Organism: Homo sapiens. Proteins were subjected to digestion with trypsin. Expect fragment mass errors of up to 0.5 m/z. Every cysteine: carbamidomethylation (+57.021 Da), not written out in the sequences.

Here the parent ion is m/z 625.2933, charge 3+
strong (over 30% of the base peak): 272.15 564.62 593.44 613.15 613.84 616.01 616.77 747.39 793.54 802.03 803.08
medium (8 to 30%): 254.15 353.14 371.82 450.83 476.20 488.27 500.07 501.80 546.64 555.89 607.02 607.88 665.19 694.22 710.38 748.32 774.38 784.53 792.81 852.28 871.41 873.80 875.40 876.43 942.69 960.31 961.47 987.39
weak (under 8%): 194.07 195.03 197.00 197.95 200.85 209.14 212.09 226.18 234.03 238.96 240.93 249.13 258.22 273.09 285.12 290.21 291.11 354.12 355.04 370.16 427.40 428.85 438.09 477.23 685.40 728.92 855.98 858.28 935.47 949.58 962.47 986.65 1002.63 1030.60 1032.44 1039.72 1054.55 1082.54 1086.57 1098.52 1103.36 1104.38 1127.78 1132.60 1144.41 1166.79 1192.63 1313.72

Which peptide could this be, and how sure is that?
* RKGAAEEEQQDSGSEPR | 99%

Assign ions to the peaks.
y2-H2O = 254.15 | y2 = 272.15 | b7++ = 371.82 | b8-H2O++ = 427.40 | y4 = 488.27 | b9++ = 500.07 | b10++ = 564.62 | b12++ = 665.19 | b13++ = 694.22 | y7 = 747.39 | y7 iso1 = 748.32 | b15-H2O++ = 792.81 | b15++ = 802.03 | b8 = 871.41 | y8 = 875.40 | y8 iso1 = 876.43 | y10 = 1132.60

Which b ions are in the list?
b7, b8, b9, b10, b12, b13 and b15.